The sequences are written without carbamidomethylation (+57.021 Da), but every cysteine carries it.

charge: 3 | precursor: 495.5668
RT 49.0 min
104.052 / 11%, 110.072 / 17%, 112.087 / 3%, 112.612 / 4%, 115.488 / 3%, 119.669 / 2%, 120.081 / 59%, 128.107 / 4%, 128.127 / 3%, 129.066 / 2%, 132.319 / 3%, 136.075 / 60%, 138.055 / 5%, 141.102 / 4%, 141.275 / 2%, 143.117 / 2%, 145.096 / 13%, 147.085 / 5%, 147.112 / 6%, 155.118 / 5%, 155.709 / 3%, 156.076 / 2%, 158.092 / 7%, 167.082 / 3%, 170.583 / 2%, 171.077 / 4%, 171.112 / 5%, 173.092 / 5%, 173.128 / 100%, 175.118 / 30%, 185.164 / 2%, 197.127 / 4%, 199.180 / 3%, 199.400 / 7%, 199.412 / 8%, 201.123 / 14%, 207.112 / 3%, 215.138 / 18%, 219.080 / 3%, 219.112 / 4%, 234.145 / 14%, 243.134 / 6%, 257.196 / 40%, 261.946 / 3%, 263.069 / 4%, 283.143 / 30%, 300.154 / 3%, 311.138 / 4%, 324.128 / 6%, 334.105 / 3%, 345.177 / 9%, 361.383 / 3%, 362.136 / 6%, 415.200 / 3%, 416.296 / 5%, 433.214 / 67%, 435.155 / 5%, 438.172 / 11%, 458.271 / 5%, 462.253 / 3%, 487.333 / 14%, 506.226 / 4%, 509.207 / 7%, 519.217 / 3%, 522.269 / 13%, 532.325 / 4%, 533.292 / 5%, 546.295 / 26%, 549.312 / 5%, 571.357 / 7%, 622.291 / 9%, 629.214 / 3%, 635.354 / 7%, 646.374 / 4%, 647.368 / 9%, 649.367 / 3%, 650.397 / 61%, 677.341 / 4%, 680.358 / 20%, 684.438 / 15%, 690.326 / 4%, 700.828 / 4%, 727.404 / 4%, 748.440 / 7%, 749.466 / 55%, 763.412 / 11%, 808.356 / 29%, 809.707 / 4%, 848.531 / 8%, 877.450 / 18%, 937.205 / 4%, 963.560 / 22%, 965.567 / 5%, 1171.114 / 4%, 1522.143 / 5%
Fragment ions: 175.12 = y1 +R, 433.21 = y4 +GSN, 546.30 = y5 +I, 677.34 = y6 +M, 324.13 = b3 +DAH, 438.17 = b4 +N, 509.21 = b5 +A, 622.29 = b6 +L, 808.36 = b8 +AD, 158.09 = y1-NH3, 415.20 = y4-H2O, 300.15 = int LAD, 104.05 = M immonium, 110.07 = H immonium, 112.09 = R-NH3 immonium
Proposed sequence: DAHNALADMIGSNR
How sure: high, 99%
PTMs: none
Formula: C59H97N21O22S
Calculated monoisotopic mass: 1483.6838 Da
Mass error: -3.5 ppm
Explained intensity: 22%
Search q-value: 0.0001
Observed mass: 1483.679 Da
Probable second peptide in the scan: TVTAM[+15.9949]DVVYALKR, charge 3, m/z 494.94; its peaks: 201.12 = b2, 416.30 = y3, 487.33 = y4, 650.40 = y5, 749.47 = y6, 848.53 = y7, 963.56 = y8

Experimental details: The sample was taken from Schistosoma mansoni. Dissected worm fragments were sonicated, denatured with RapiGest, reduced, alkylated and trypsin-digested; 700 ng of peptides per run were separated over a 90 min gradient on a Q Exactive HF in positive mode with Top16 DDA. Experimental condition: material: esophageal fragment of adult worm; time: adult, 45 days after mouse infection. Cleavage enzyme: trypsin. Recorded on Q Exactive HF.